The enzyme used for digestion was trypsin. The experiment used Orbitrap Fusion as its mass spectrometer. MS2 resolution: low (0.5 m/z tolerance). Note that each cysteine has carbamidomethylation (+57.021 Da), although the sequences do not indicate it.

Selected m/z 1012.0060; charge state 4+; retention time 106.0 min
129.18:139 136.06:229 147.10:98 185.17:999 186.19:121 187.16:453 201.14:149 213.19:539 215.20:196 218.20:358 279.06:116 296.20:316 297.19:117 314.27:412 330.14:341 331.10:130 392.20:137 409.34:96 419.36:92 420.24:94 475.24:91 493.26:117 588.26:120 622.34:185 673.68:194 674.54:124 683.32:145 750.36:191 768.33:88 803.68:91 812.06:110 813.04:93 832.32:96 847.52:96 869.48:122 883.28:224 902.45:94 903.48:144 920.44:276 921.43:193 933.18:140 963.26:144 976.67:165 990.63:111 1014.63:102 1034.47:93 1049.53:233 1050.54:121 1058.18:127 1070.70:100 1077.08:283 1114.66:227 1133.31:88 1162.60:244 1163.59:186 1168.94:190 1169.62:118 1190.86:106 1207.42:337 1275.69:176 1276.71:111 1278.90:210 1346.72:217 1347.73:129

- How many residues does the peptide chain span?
  Residue count: 38.

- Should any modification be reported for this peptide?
  No modifications to list.

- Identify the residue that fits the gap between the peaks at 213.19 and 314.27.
  The interval measures 101.08 and matches threonine (T), residue mass 101.05.

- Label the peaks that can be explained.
  147.10 y1+ +K, 218.20 y2+ +A, 420.24 y4+ +SD, 622.34 y6+ +SD, 750.36 y7+ +K, 920.44 y9+ +GL, 1049.53 y10+ +E, 1162.60 y11+ +L, 1275.69 y12+ +L, 1346.72 y13+ +A, 812.06 y15++ +YL, 1133.31 y22++, 1190.86 y23++ +D, 213.19 b2+ +LV, 314.27 b3+ +T, 201.14 y2-NH3+, 902.45 y9-H2O+, 903.48 y9-NH3+, 296.20 b3-H2O+, 409.34 b4-H2O+, 185.17 a2+, 847.52 a8+ or y16++, 136.06 imm Y, 921.43 y9+ isotope, 1050.54 y10+ isotope, 1163.59 y11+ isotope, 1276.71 y12+ isotope, 1347.73 y13+ isotope

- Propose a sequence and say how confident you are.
  - LVTIDYLGEDTTSKEDADNTVAAYLALLEGLKSDSDAK | near certain, 99%

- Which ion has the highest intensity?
  For m/z 185.17, the assignment is a2+: the first 2 residues (LV), charge 1+, minus CO.

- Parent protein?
  proline dehydrogenase (MSMEI_4989, I7FRM7), residues 60 to 97.

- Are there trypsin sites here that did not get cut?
  After K14 and K32; 2 in total.